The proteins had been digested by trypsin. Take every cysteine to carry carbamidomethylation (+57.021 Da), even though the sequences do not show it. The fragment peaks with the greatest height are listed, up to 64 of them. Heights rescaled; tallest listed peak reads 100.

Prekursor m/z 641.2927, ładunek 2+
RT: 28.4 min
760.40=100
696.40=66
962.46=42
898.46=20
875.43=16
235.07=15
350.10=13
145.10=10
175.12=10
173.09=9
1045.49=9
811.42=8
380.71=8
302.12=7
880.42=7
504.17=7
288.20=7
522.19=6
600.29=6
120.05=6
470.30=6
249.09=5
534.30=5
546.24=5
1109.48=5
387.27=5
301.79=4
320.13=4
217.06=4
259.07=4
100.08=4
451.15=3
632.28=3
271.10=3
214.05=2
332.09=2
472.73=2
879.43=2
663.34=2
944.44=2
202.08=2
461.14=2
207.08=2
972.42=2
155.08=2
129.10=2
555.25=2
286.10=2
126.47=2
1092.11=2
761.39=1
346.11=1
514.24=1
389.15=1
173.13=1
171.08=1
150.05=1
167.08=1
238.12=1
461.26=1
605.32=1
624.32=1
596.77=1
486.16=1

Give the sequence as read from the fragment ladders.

Precursor (2+) at m/z 641.2927: neutral mass 1280.571 Da.

From the C-terminus, the y series, with water plus one proton (19.018) as its origin:
y1 175.12: +156.10 = R
y2 288.20: +113.08 = L/I
y3 387.27: +99.07 = V
y4 534.30: +147.03 = M(+15.99)
y5 663.34: +129.04 = E
y6 760.40: +97.06 = P
y7 875.43: +115.03 = D
y8 962.46: +87.03 = S
y9 1109.48: +147.02 = M(+15.99)
Beyond the last y ion, up to the whole peptide (MH+): 172.10 = a gap, perhaps A + T

b series, read from the N-terminus, starting from a proton (1.007):
b2 173.09: +172.08 = a gap, perhaps A + T
b3 320.13: +147.04 = M(+15.99)
b5 522.19: +202.06 = a gap, perhaps A + M, or D + S

Partial sequence: [172.08]M[+15.9949]SDPEM[+15.9949]VLR. Each L may be isoleucine.

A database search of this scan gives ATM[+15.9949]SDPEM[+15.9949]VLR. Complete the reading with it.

172.08 = AT (calculated 172.085)
Its calculated mass is 1280.574 Da, and the precursor gives 1280.571.

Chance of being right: 0.99
Marked peaks: 175.12 y1+, 288.20 y2+, 387.27 y3+, 534.30 y4+, 663.34 y5+, 760.40 y6+, 380.71 y6++, 875.43 y7+, 962.46 y8+, 1109.48 y9+, 555.25 y9++, 173.09 b2+, 320.13 b3+, 522.19 b5+, 470.30 y4-CH4SO+, 696.40 y6-CH4SO+, 898.46 y8-CH4SO+, 944.44 y8-H2O+, 472.73 y8-H2O++, 546.24 y9-H2O++, 596.77 y10-H2O++, 155.08 b2-H2O+, 302.12 b3-H2O+, 389.15 b4-H2O+, 504.17 b5-H2O+, 145.10 a2+, 632.28 precursor-H2O++, 207.08 M[+15.9949]S-CO internal, 217.06 M[+15.9949]S-H2O internal, 235.07 M[+15.9949]S internal, 249.09 TM[+15.9949] internal, 332.09 M[+15.9949]SD-H2O internal, 350.10 M[+15.9949]SD internal, 451.15 TM[+15.9949]SD internal